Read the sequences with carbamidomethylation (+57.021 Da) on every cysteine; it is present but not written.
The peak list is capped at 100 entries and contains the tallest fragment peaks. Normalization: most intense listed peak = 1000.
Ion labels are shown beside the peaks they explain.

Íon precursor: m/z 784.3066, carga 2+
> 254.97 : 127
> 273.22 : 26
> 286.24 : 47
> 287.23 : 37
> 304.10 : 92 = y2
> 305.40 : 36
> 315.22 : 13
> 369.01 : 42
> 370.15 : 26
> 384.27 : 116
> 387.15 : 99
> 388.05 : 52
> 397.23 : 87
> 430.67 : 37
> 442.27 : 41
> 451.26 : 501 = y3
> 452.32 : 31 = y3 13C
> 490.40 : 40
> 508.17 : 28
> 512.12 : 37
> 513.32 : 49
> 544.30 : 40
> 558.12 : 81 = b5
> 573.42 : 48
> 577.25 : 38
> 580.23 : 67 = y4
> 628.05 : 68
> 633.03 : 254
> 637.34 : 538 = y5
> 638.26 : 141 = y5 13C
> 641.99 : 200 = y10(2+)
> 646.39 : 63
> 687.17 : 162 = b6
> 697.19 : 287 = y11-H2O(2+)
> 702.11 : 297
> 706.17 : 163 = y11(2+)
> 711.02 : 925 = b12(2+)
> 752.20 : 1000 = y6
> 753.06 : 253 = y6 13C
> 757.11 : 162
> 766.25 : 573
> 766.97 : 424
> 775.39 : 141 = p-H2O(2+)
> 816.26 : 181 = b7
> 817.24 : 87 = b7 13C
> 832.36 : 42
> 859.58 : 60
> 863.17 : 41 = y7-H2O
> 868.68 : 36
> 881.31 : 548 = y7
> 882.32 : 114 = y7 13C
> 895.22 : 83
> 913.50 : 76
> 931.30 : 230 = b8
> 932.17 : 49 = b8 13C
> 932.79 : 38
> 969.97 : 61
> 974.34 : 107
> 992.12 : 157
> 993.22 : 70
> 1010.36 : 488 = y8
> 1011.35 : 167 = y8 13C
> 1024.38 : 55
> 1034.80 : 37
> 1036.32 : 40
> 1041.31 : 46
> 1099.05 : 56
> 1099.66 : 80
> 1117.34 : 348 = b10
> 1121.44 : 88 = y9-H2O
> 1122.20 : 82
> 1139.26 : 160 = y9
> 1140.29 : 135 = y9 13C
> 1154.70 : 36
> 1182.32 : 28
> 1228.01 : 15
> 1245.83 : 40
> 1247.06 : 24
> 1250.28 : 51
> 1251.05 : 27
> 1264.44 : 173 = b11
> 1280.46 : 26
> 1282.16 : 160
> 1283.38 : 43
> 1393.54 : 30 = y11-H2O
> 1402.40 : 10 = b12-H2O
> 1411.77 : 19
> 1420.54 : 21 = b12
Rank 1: GVEE[Methyl]EEEDGEM[Oxidation]RE (confidence 75%); alternatively GVEEE[Methyl]EEDGEM[Oxidation]RE (confidence 10%)
The fragments leave the site open.
Measured neutral mass: 1566.599 Da

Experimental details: The specimen is from Homo sapiens. Experimental condition: strain: MCF-7; material: cells; extract: immunoprecipitate, in-gel trypsin digest. For digestion, trypsin was used. Fragment tolerance: 0.5 m/z.